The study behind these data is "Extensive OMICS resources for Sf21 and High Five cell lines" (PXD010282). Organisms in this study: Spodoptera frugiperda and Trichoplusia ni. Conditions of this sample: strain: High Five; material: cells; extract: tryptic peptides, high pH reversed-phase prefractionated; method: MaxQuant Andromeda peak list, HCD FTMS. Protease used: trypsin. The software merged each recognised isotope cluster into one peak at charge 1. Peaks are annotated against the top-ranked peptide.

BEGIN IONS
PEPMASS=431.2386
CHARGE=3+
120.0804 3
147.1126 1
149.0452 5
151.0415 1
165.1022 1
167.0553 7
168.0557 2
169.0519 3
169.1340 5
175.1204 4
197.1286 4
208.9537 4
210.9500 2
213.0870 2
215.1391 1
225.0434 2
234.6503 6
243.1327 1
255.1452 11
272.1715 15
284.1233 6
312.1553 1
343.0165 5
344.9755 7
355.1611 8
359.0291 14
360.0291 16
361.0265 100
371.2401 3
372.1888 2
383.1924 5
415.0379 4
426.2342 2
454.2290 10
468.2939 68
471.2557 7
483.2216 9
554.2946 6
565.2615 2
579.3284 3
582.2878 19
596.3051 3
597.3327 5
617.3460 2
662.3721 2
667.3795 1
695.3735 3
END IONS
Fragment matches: {"y1 +R": 175.12, "y2 +P": 272.17, "y3 +V": 371.24, "y4 +P": 468.29, "y4²⁺": 234.65, "y5 +E": 597.33, "b2 +VP": 197.13, "b3 +D": 312.16, "b4 +A": 383.19, "b5 +A": 454.23, "b6 +Q": 582.29, "b7 +L": 695.37, "y2-NH3": 255.15, "y5-H2O": 579.33, "b6-NH3": 565.26, "a2": 169.13, "a5": 426.23, "a6": 554.29, "a7": 667.38, "int. PD": 213.09, "int. LE-CO": 215.14, "int. LE": 243.13, "int. PDA": 284.12, "int. PDAA": 355.16, "int. PDAAQ": 483.22, "int. PDAAQL": 596.31}
Peptide call: VPDAAQLEPVPR
Confidence: 0.99
Calculated monoisotopic mass: 1290.6932 Da; Mass error: +0.6 ppm; Share of listed intensity explained: 51%; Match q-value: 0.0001; Order not shown by the fragments: V1-P2